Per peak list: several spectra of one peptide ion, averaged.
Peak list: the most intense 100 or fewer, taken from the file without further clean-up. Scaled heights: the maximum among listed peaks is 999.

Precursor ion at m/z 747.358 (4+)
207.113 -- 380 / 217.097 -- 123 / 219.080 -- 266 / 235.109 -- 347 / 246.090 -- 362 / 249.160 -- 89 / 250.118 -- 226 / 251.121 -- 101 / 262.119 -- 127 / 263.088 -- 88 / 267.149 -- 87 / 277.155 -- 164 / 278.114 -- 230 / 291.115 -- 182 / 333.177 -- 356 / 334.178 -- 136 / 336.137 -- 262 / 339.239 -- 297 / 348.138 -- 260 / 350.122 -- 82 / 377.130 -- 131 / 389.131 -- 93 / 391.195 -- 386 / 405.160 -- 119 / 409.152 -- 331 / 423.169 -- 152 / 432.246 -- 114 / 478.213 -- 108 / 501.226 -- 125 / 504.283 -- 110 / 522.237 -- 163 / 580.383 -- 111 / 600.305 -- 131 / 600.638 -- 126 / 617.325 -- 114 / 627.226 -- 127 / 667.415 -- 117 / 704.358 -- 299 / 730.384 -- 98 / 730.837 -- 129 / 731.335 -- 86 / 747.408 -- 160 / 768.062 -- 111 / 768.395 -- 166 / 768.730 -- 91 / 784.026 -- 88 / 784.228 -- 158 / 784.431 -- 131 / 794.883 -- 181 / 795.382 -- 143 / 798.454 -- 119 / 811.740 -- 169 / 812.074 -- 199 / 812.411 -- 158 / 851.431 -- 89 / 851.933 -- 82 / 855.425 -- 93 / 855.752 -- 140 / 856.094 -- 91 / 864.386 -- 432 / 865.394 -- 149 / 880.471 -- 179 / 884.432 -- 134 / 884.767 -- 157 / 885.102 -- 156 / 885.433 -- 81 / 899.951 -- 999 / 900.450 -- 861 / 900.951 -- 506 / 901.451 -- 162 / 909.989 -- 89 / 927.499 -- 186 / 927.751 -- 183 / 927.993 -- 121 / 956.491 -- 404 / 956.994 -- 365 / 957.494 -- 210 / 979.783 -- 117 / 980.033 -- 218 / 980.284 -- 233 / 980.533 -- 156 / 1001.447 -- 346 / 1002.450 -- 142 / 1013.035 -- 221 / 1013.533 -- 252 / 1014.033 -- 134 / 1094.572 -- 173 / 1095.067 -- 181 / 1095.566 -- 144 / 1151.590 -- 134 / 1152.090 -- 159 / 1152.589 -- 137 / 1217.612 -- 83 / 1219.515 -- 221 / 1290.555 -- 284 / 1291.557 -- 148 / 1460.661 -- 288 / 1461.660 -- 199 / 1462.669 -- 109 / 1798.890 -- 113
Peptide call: GMFSMMNYLLPLKGIASMHC[+57.0215]SANVGEK - 99%
Chemical formula: C129H208N34O37S5 | Intensity explained: 79% | Backbone bonds with an ion: 19 of 26 | Order not fixed by the main ion series: G1-F3, G14-I15, S17-M18, A22-N23, G25-K27
Fragment assignments:
333.177,y3
432.246,y4
617.325,y6
704.358,y7
864.386,y8
1001.447,y9
501.226,y9²⁺
1219.515,y11
1290.555,y12
1460.661,y14
730.837,y14²⁺
794.883,y15²⁺
851.431,y16²⁺
1798.890,y17
899.951,y17²⁺
600.305,y17³⁺
956.491,y18²⁺
1013.035,y19²⁺
1094.572,y20²⁺
1151.590,y21²⁺
768.062,y21³⁺
811.740,y22³⁺
855.425,y23³⁺
336.137,b3
423.169,b4
405.160,b4-H2O
207.113,int. FS-CO
217.097,int. FS-H2O
219.080,int. SM
235.109,int. FS
246.090,int. MN
249.160,int. YL-CO
250.118,int. NY-CO
263.088,int. MM
277.155,int. YL
278.114,int. NY
339.239,int. PLK
350.122,int. SMM
377.130,int. MMN
391.195,int. NYL
409.152,int. MNY
504.283,int. NYLL
522.237,int. MNYL
580.383,int. PLKGIA
334.178,y3 M+1
600.638,y17³⁺ M+1
731.335,y14²⁺ M+1
768.395,y21³⁺ M+1
768.730,y21³⁺ M+2
795.382,y15²⁺ M+1
812.074,y22³⁺ M+1
812.411,y22³⁺ M+2
851.933,y16²⁺ M+1
855.752,y23³⁺ M+1
856.094,y23³⁺ M+2
865.394,y8 M+1
900.450,y17²⁺ M+1
900.951,y17²⁺ M+2
901.451,y17²⁺ M+3
956.994,y18²⁺ M+1
957.494,y18²⁺ M+2
1002.450,y9 M+1
1013.533,y19²⁺ M+1
1014.033,y19²⁺ M+2
1095.067,y20²⁺ M+1
1095.566,y20²⁺ M+2
1152.090,y21²⁺ M+1
1152.589,y21²⁺ M+2
1291.557,y12 M+1
1461.660,y14 M+1
1462.669,y14 M+2

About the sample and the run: Origin (species): Escherichia coli. Fragmentation was done with HCD.